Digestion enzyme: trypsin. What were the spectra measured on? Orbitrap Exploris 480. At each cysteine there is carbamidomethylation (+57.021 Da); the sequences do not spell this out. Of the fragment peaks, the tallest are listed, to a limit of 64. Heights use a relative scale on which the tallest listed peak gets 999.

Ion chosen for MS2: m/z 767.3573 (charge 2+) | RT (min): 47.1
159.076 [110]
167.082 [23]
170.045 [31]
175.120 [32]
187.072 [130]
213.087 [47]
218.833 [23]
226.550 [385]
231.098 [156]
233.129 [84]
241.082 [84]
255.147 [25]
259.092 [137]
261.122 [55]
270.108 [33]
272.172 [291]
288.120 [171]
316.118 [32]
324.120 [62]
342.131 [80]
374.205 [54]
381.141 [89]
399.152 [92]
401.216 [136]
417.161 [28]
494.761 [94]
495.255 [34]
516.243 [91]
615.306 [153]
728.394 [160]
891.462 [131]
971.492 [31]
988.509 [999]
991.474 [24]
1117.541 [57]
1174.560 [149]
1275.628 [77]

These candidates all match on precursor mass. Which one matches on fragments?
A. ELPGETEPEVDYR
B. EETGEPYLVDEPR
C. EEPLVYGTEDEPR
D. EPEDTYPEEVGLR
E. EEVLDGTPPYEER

Choice B, EETGEPYLVDEPR.

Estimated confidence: confident, 99%
Ion assignments: int TG (159.076), y1+ (175.120), int GE (187.072), a2+ (231.098), int PY-CO (233.129), b2-H2O+ (241.082), y2-NH3+ (255.147), b2+ (259.092), int PY (261.122), int ETG-H2O (270.108), y2+ (272.172), int ETG (288.120), b3-H2O+ (342.131), int PYL (374.205), b4-H2O+ (399.152), y3+ (401.216), b4+ (417.161), y8++ (494.761), y4+ (516.243), y5+ (615.306), y6+ (728.394), y7+ (891.462), y8-NH3+ (971.492), y8+ (988.509), y9+ (1117.541), y10+ (1174.560), y11+ (1275.628)